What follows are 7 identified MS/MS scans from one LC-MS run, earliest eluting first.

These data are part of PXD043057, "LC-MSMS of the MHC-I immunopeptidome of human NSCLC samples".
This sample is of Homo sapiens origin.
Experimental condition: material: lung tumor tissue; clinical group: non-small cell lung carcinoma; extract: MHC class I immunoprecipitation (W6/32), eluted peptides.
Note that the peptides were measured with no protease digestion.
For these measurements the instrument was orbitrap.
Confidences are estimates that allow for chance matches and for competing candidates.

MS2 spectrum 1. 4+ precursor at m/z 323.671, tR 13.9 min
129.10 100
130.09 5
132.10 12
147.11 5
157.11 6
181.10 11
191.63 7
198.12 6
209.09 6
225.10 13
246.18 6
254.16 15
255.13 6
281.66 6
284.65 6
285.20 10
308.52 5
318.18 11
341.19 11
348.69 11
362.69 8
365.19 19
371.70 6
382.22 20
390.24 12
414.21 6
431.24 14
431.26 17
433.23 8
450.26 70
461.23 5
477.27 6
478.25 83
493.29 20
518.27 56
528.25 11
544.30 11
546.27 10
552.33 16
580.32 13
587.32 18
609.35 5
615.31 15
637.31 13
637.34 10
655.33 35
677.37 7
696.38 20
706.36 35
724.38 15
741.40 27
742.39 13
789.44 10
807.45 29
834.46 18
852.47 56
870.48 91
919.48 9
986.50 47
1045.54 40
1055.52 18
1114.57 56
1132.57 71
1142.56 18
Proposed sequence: RPSHHSQRSSL
How sure: near certain
Alternatives: none
Explained intensity: 24% | Protein match: FK506-binding protein 15 (FKBP15, Q5T1M5) | Observed mass: 1290.655 Da
Ions assigned:
129.10 100 none
130.09 5 none
132.10 12 y1
147.11 5 none
157.11 6 none
181.10 11 none
191.63 7 none
198.12 6 none
209.09 6 none
225.10 13 none
246.18 6 none
254.16 15 b2
255.13 6 none
281.66 6 none
284.65 6 none
285.20 10 none
308.52 5 none
318.18 11 none
341.19 11 b3
348.69 11 none
362.69 8 none
365.19 19 none
371.70 6 none
382.22 20 none
390.24 12 none
414.21 6 none
431.24 14 none
431.26 17 none
433.23 8 none
450.26 70 a4
461.23 5 b4-17
477.27 6 none
478.25 83 b4
493.29 20 none
518.27 56 none
528.25 11 none
544.30 11 none
546.27 10 none
552.33 16 none
580.32 13 none
587.32 18 a5
609.35 5 none
615.31 15 b5
637.31 13 none
637.34 10 none
655.33 35 none
677.37 7 y6
696.38 20 none
706.36 35 none
724.38 15 none
741.40 27 none
742.39 13 none
789.44 10 none
807.45 29 none
834.46 18 none
852.47 56 none
870.48 91 none
919.48 9 none
986.50 47 b8
1045.54 40 none
1055.52 18 b9-18
1114.57 56 none
1132.57 71 none
1142.56 18 b10-18

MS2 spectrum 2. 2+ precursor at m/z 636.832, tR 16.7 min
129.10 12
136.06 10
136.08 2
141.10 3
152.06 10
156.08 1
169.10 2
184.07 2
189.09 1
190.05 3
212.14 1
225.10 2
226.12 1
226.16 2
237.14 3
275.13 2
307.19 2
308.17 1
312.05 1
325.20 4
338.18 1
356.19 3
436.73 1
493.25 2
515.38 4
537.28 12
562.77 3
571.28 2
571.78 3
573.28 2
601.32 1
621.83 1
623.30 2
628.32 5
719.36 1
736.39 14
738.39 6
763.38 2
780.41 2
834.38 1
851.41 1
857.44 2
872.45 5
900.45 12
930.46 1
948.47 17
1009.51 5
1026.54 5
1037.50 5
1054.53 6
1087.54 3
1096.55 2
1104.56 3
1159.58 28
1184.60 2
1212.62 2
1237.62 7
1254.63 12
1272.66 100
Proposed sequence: APRPDSRHHSL
How sure: near certain
Alternatives: none
Explained intensity: 61% | Protein match: tRNA-splicing endonuclease subunit Sen34 (TSEN34, Q9BSV6) | Observed mass: 1271.649 Da
Ions assigned:
129.10 12 none
136.06 10 none
136.08 2 none
141.10 3 a2
152.06 10 none
156.08 1 none
169.10 2 b2
184.07 2 none
189.09 1 none
190.05 3 none
212.14 1 none
225.10 2 none
226.12 1 none
226.16 2 none
237.14 3 none
275.13 2 none
307.19 2 b3-18
308.17 1 b3-17
312.05 1 none
325.20 4 b3
338.18 1 y3-18
356.19 3 y3
436.73 1 none
493.25 2 y4
515.38 4 none
537.28 12 b5
562.77 3 b10-17^2
571.28 2 b10^2
571.78 3 none
573.28 2 none
601.32 1 y10^2
621.83 1 none
623.30 2 none
628.32 5 p-17^2
719.36 1 y6-17
736.39 14 y6
738.39 6 none
763.38 2 b7-17
780.41 2 b7
834.38 1 y7-17
851.41 1 y7
857.44 2 none
872.45 5 none
900.45 12 b8-17
930.46 1 y8-18
948.47 17 y8
1009.51 5 none
1026.54 5 a9
1037.50 5 b9-17
1054.53 6 b9
1087.54 3 y9-17
1096.55 2 none
1104.56 3 y9
1159.58 28 none
1184.60 2 y10-17
1212.62 2 none
1237.62 7 none
1254.63 12 none
1272.66 100 p

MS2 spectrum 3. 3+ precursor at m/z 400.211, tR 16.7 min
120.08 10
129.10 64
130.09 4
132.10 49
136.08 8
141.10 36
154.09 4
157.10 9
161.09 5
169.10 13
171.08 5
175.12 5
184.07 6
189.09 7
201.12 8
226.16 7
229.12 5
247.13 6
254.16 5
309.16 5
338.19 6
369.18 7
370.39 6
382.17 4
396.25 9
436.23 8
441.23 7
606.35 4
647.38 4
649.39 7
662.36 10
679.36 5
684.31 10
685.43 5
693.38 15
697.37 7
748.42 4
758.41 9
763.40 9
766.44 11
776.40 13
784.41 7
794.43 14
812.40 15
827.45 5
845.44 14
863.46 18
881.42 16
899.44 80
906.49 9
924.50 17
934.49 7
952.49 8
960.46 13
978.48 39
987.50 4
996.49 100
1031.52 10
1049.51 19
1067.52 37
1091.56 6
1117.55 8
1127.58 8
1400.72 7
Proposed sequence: APSKRHSTSDL
How sure: very likely
Alternatives: none
Explained intensity: 25% | Protein match: Rho GTPase-activating protein 23 (ARHGAP23, Q9P227) | Observed mass: 1197.611 Da
Ions assigned:
120.08 10 none
129.10 64 none
130.09 4 none
132.10 49 y1
136.08 8 none
141.10 36 a2
154.09 4 none
157.10 9 none
161.09 5 none
169.10 13 b2
171.08 5 none
175.12 5 none
184.07 6 none
189.09 7 none
201.12 8 none
226.16 7 none
229.12 5 y2-18
247.13 6 y2
254.16 5 none
309.16 5 none
338.19 6 none
369.18 7 none
370.39 6 none
382.17 4 none
396.25 9 none
436.23 8 none
441.23 7 none
606.35 4 int(PSKRH)
647.38 4 none
649.39 7 none
662.36 10 none
679.36 5 none
684.31 10 none
685.43 5 none
693.38 15 int(PSKRHS)
697.37 7 none
748.42 4 none
758.41 9 none
763.40 9 none
766.44 11 none
776.40 13 none
784.41 7 none
794.43 14 none
812.40 15 none
827.45 5 none
845.44 14 none
863.46 18 none
881.42 16 none
899.44 80 none
906.49 9 none
924.50 17 a9
934.49 7 b9-18
952.49 8 b9
960.46 13 none
978.48 39 none
987.50 4 none
996.49 100 none
1031.52 10 none
1049.51 19 b10-18
1067.52 37 b10
1091.56 6 none
1117.55 8 none
1127.58 8 y10
1400.72 7 none

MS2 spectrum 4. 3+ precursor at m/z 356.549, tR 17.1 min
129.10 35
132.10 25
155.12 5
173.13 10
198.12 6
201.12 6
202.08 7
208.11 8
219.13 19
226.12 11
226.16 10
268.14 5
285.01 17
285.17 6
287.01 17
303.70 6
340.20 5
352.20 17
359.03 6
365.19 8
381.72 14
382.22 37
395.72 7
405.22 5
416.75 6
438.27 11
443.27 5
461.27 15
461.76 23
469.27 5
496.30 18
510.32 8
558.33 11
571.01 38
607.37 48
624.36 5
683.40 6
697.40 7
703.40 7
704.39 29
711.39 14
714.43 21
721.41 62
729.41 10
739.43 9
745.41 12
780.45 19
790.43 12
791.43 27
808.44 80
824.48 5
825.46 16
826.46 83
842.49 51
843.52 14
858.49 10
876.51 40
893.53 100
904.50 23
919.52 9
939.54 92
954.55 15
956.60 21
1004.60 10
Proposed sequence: KPQRPKNSL
How sure: near certain
Alternatives: none
Explained intensity: 38% | Protein match: Exocyst complex component 4 (EXOC4, Q96A65) | Observed mass: 1066.625 Da
Ions assigned:
129.10 35 none
132.10 25 y1
155.12 5 none
173.13 10 none
198.12 6 none
201.12 6 y2-18
202.08 7 none
208.11 8 none
219.13 19 y2
226.12 11 none
226.16 10 b2
268.14 5 none
285.01 17 none
285.17 6 none
287.01 17 none
303.70 6 none
340.20 5 int(PKN)
352.20 17 none
359.03 6 none
365.19 8 none
381.72 14 none
382.22 37 int(PQR)
395.72 7 none
405.22 5 none
416.75 6 b7-17^2
438.27 11 none
443.27 5 none
461.27 15 y4
461.76 23 y8-17^2
469.27 5 none
496.30 18 int(RPKN)
510.32 8 b4
558.33 11 y5
571.01 38 none
607.37 48 b5
624.36 5 none
683.40 6 none
697.40 7 y6-17
703.40 7 none
704.39 29 none
711.39 14 none
714.43 21 y6
721.41 62 int(PQRPKN)
729.41 10 none
739.43 9 none
745.41 12 none
780.45 19 none
790.43 12 none
791.43 27 none
808.44 80 none
824.48 5 y7-18
825.46 16 y7-17
826.46 83 none
842.49 51 y7
843.52 14 none
858.49 10 none
876.51 40 none
893.53 100 none
904.50 23 none
919.52 9 b8-17
939.54 92 y8
954.55 15 none
956.60 21 none
1004.60 10 none

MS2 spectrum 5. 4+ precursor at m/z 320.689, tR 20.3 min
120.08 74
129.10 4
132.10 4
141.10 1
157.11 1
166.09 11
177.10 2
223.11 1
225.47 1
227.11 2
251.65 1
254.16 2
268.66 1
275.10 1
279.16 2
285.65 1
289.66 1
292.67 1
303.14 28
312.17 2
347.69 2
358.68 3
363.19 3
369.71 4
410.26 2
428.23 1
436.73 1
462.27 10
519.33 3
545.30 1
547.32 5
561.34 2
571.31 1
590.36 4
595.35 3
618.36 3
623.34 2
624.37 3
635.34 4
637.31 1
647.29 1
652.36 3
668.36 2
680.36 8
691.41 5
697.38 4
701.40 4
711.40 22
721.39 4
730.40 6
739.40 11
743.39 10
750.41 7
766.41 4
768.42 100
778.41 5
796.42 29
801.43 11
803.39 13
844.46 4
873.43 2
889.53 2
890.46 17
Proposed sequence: RPRHATVSRSL
How sure: very likely
Alternatives: none
Explained intensity: 10% | Protein match: Protein flightless-1 homolog (FLII, Q13045) | Observed mass: 1278.727 Da
Ions assigned:
120.08 74 none
129.10 4 none
132.10 4 y1
141.10 1 none
157.11 1 none
166.09 11 none
177.10 2 none
223.11 1 none
225.47 1 none
227.11 2 none
251.65 1 none
254.16 2 b2
268.66 1 none
275.10 1 none
279.16 2 none
285.65 1 none
289.66 1 none
292.67 1 none
303.14 28 none
312.17 2 none
347.69 2 none
358.68 3 none
363.19 3 none
369.71 4 none
410.26 2 b3
428.23 1 none
436.73 1 none
462.27 10 y4
519.33 3 a4
545.30 1 none
547.32 5 b4
561.34 2 y5
571.31 1 none
590.36 4 a5
595.35 3 none
618.36 3 b5
623.34 2 none
624.37 3 none
635.34 4 none
637.31 1 none
647.29 1 none
652.36 3 none
668.36 2 none
680.36 8 none
691.41 5 none
697.38 4 none
701.40 4 b6-18
711.40 22 none
721.39 4 none
730.40 6 none
739.40 11 none
743.39 10 none
750.41 7 none
766.41 4 none
768.42 100 none
778.41 5 none
796.42 29 none
801.43 11 b7-17
803.39 13 none
844.46 4 none
873.43 2 none
889.53 2 none
890.46 17 none

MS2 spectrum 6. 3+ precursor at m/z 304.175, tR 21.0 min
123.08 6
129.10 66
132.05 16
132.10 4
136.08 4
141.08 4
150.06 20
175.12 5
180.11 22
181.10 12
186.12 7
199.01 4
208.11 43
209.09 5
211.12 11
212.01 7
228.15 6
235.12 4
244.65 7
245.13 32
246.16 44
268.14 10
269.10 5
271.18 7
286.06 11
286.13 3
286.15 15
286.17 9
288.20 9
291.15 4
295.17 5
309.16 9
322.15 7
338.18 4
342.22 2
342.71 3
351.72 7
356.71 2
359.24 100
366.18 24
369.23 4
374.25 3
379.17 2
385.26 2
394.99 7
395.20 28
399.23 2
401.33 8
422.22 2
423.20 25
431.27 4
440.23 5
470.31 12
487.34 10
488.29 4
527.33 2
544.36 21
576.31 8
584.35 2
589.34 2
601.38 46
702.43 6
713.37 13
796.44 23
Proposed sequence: [-17.0265]-QPTGGKARL
How sure: near certain
Alternatives: none
Explained intensity: 31% | Observed mass: 909.503 Da
Ions assigned:
123.08 6 none
129.10 66 none
132.05 16 none
132.10 4 y1
136.08 4 none
141.08 4 none
150.06 20 none
175.12 5 none
180.11 22 none
181.10 12 a2
186.12 7 none
199.01 4 none
208.11 43 none
209.09 5 b2
211.12 11 none
212.01 7 none
228.15 6 none
235.12 4 none
244.65 7 none
245.13 32 none
246.16 44 none
268.14 10 none
269.10 5 none
271.18 7 y2-17
286.06 11 none
286.13 3 none
286.15 15 none
286.17 9 none
288.20 9 y2
291.15 4 none
295.17 5 none
309.16 9 none
322.15 7 none
338.18 4 none
342.22 2 y3-17
342.71 3 y7-18^2
351.72 7 y7^2
356.71 2 none
359.24 100 y3
366.18 24 none
369.23 4 none
374.25 3 none
379.17 2 none
385.26 2 none
394.99 7 none
395.20 28 none
399.23 2 none
401.33 8 none
422.22 2 none
423.20 25 none
431.27 4 none
440.23 5 none
470.31 12 y4-17
487.34 10 y4
488.29 4 none
527.33 2 y5-17
544.36 21 y5
576.31 8 none
584.35 2 y6-17
589.34 2 none
601.38 46 y6
702.43 6 y7
713.37 13 none
796.44 23 none

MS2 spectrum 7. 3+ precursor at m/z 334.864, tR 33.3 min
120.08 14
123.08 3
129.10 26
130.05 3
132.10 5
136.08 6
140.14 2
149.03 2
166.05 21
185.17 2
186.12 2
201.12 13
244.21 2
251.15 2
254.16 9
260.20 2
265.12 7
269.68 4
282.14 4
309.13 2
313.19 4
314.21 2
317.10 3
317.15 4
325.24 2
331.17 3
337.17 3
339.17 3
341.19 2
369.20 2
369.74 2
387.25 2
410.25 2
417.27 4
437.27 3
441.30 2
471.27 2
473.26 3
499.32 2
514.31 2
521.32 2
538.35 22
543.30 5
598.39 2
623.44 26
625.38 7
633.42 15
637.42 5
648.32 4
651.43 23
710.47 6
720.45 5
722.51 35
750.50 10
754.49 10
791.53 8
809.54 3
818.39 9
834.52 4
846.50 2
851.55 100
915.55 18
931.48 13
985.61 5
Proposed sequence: SPRVGKIVM[+15.9949]
How sure: very likely
Alternatives: none
Explained intensity: 37% | Observed mass: 1001.570 Da
Ions assigned:
120.08 14 none
123.08 3 none
129.10 26 none
130.05 3 none
132.10 5 none
136.08 6 none
140.14 2 none
149.03 2 none
166.05 21 y1
185.17 2 none
186.12 2 none
201.12 13 y2-64
244.21 2 none
251.15 2 none
254.16 9 none
260.20 2 none
265.12 7 y2
269.68 4 none
282.14 4 none
309.13 2 none
313.19 4 none
314.21 2 y3-64
317.10 3 none
317.15 4 none
325.24 2 none
331.17 3 none
337.17 3 none
339.17 3 none
341.19 2 b3
369.20 2 none
369.74 2 b7^2
387.25 2 none
410.25 2 none
417.27 4 none
437.27 3 none
441.30 2 none
471.27 2 none
473.26 3 none
499.32 2 y5-64
514.31 2 none
521.32 2 none
538.35 22 none
543.30 5 none
598.39 2 y6-64
623.44 26 none
625.38 7 b6
633.42 15 none
637.42 5 none
648.32 4 none
651.43 23 none
710.47 6 none
720.45 5 b7-18
722.51 35 none
750.50 10 none
754.49 10 y7-64
791.53 8 none
809.54 3 none
818.39 9 none
834.52 4 none
846.50 2 none
851.55 100 y8-64
915.55 18 y8
931.48 13 none
985.61 5 none